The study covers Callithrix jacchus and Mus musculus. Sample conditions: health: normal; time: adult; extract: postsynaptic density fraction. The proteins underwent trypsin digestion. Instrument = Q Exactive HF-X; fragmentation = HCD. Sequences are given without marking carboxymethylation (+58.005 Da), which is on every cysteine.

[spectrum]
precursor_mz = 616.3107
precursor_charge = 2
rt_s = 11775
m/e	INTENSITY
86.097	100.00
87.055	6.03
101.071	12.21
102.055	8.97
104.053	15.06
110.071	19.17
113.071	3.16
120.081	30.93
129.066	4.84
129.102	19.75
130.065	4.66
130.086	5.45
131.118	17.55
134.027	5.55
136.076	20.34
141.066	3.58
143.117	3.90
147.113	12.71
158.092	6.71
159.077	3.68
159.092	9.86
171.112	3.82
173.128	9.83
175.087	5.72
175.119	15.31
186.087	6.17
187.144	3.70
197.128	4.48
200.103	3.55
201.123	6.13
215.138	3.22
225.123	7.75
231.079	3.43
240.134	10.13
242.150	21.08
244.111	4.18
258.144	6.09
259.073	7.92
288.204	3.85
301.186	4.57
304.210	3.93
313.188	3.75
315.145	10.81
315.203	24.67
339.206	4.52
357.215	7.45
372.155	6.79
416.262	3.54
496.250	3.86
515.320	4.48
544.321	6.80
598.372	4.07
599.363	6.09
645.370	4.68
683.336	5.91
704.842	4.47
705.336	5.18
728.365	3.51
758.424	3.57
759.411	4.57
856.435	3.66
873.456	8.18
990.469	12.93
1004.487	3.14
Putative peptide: LQACGWSLPAK - high
Precursor mass error: +0.1 ppm | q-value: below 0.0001 | Neutral mass: 1230.607 Da
Fragment ions: y1 147.113 | y3 315.203 | y5 515.320 | y7 758.424 | y9 990.469 | b2 242.150 | b3 313.188 | y1-H2O 129.102 | y1-NH3 130.086 | y2-NH3 201.123 | b2-NH3 225.123 | L/I immonium 86.097 | Q immonium 101.071 | W immonium 159.092
Looks chimeric with: EKVPCILMNNTQQLR, charge 3, m/z 615.65; its peaks: y1 175.119 | b2 258.144 | y2 288.204 | b3 357.215 | y3 416.262 | y4 544.321 | y5 645.370 | b6 728.365 | y6 759.411 | y7 873.456 | y8 1004.487